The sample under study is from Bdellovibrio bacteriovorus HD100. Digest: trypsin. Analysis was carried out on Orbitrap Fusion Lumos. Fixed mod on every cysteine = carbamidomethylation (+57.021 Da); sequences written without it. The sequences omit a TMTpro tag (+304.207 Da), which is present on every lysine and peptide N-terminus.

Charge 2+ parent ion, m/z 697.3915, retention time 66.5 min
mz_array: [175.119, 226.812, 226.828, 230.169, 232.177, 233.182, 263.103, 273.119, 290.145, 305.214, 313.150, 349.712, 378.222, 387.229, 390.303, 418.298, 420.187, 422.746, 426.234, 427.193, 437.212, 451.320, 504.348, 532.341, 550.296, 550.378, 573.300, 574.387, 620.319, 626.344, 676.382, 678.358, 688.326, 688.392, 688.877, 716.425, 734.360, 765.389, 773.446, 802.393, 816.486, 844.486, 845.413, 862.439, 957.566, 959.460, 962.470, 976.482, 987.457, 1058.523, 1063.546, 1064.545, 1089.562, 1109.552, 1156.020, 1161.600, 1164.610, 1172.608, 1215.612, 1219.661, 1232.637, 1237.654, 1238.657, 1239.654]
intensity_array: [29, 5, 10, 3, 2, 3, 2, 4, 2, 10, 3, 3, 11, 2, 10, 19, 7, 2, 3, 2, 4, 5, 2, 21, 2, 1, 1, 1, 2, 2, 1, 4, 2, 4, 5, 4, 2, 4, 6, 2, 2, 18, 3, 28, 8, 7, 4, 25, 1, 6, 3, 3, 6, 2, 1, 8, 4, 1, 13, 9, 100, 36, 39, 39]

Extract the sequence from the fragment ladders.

Given a precursor m/z of 697.3915 and a charge of 2+, the neutral mass equals 1392.768 Da.

Reading the y ions from the C-terminus, with water plus a proton (19.018) as the start:
y1 175.119: +156.101 = R
y2 290.145: +115.026 = D
y3 437.212: +147.067 = F
y4 550.296: +113.084 = L/I
y? 678.358: +128.062 = a gap, perhaps Q, or A + G
y? 765.389: +87.031 = S
y? 862.439: +97.050 = P
y? 976.482: +114.043 = N
From the last y ion to the intact peptide (MH+): 417.29 = L/I with the terminal +304.21

From the N-terminus, the b series, with one proton (1.007) as its origin:
b1 418.298: +417.291 = L/I with the terminal +304.21
b2 532.341: +114.043 = N
b4 716.425: +184.084 = a gap, perhaps P + S
b5 773.446: +57.021 = G
b6 844.486: +71.040 = A
b7 957.566: +113.080 = L/I
b9 1219.661: +262.095 = a gap, perhaps D + F, or M + M
Difference between MH+ less water and the last b ion: 156.10 = R

Match: LNPSGAIFDR, calculated mass 1392.769 Da. The steps do not tell L from I, so the letters chosen there are not shown by the ladders.

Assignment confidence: confident
Peaks accounted for: 175.119 = y1, 273.119 = y2-NH3, 290.145 = y2, 305.214 = cleaved tag, 313.150 = internal-PSGA, 390.303 = a1, 418.298 = b1, 420.187 = y3-NH3, 426.234 = internal-PSGAI, 437.212 = y3, 504.348 = a2, 532.341 = b2, 550.296 = y4, 573.300 = internal-PSGAIF, 678.358 = y6, 688.877 = parent-NH3^2, 716.425 = b4, 765.389 = y7, 773.446 = b5, 816.486 = a6, 844.486 = b6, 845.413 = y8-NH3, 862.439 = y8, 957.566 = b7, 959.460 = y9-NH3, 976.482 = y9, 1219.661 = b9